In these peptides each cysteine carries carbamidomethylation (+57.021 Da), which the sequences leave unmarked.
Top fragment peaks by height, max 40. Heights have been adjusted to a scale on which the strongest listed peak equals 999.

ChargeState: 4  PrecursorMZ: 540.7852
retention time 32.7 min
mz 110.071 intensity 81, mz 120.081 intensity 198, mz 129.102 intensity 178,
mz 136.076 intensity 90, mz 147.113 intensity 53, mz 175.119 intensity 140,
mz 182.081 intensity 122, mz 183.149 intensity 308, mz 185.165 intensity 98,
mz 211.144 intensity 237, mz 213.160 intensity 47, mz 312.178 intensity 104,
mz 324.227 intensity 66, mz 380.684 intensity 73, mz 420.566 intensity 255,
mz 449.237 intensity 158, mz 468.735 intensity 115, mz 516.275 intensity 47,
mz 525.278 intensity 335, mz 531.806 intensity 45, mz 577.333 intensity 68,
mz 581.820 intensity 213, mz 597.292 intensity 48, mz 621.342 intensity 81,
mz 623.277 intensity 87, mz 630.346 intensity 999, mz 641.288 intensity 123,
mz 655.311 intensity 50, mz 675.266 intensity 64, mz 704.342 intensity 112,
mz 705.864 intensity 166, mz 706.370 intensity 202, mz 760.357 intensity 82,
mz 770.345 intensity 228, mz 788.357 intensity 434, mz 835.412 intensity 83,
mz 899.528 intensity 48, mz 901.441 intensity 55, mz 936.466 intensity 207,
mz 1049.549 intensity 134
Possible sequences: {"LSHSDTFIPLLTEEKHHR": "99%"}
Molecular formula: C96H150N28O29
Calculated monoisotopic mass: 2159.1124 Da
Precursor error: -0.3 ppm
Precursor neutral mass: 2159.112 Da
Fragment matches: 175.119 = y1 | 312.178 = y2 | 449.237 = y3 | 577.333 = y4 | 706.370 = y5 | 835.412 = y6 | 936.466 = y7 | 468.735 = y7 2+ | 1049.549 = y8 | 525.278 = y8 2+ | 581.820 = y9 2+ | 630.346 = y10 2+ | 420.566 = y10 3+ | 641.288 = b6 | 788.357 = b7 | 901.441 = b8 | 516.275 = y8-H2O 2+ | 621.342 = y10-H2O 2+ | 623.277 = b6-H2O | 770.345 = b7-H2O | 760.357 = a7 | 183.149 = int(IP-CO) | 211.144 = int(IP) | 324.227 = int(IPL) | 110.071 = imm H | 120.081 = imm F

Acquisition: Sample details: run type: standard. Method used for fragmentation: HCD. These are synthetic peptides, not a digest.